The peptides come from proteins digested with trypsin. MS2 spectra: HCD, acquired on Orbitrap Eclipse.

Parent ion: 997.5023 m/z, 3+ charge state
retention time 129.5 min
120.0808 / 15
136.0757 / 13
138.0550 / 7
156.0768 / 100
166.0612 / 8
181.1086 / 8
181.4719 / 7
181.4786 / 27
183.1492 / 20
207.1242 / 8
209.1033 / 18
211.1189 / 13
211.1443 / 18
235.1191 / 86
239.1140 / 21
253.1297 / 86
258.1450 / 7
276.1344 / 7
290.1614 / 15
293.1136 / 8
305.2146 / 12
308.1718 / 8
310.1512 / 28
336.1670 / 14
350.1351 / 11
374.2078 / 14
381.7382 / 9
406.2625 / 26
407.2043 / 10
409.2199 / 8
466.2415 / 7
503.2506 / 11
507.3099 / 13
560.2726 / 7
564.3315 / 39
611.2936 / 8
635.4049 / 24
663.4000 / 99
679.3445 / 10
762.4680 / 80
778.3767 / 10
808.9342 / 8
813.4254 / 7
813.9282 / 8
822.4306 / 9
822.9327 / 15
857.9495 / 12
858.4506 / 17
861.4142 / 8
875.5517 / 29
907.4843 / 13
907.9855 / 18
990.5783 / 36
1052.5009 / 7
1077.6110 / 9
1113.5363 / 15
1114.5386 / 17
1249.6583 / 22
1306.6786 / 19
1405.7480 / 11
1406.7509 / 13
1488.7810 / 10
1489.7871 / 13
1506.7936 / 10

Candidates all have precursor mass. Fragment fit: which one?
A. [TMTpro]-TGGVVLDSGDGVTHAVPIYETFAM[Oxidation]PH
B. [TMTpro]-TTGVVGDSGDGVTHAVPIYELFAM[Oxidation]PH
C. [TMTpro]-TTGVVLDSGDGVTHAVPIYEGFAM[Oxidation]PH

Option C: [TMTpro]-TTGVVLDSGDGVTHAVPIYEGFAM[Oxidation]PH. Per candidate, the matched b and y ions number 4 for A, 7 for B and 17 for C.

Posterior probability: 0.85
Not ruled out: [TMTpro]-TTGVVLDSGDGVTHAVP[Oxidation]IYEGFAMPH, 0.15
Explained peaks under the best match: 156.08 [y1], 253.13 [y2], 406.26 [b1], 507.31 [b2], 564.33 [b3], 663.40 [b4], 762.47 [b5], 875.55 [b6], 990.58 [b7], 1077.61 [b8], 1249.66 [b10], 1306.68 [b11], 1405.75 [b12], 1506.79 [b13], 822.43 [b14(2+)], 857.95 [b15(2+)], 907.48 [b16(2+)], 235.12 [y2-H2O], 336.17 [y3-CH4SO], 407.20 [y4-CH4SO], 611.29 [y6-CH4SO], 1113.54 [y10-CH4SO], 1488.78 [b13-H2O], 813.43 [b14-H2O(2+)], 635.40 [a4], 181.11 [HA-CO internal], 183.15 [PI-CO internal], 209.10 [HA internal], 211.12 [TH-CO internal], 211.14 [PI internal], 239.11 [TH internal], 258.15 [TGV internal], 276.13 [GFA internal], 293.11 [YE internal], 308.17 [HAV internal], 310.15 [THA internal], 350.14 [YEG internal], 374.21 [PIY internal], 409.22 [VTHA internal], 503.25 [PIYE internal], 560.27 [PIYEG internal], 120.08 [imm(F)], 136.08 [imm(Y)], 305.21 [tag ion], 813.93 [b14-H2O(2+) iso1], 822.93 [b14(2+) iso1], 858.45 [b15(2+) iso1], 907.99 [b16(2+) iso1], 1114.54 [y10-CH4SO iso1], 1406.75 [b12 iso1], 1489.79 [b13-H2O iso1]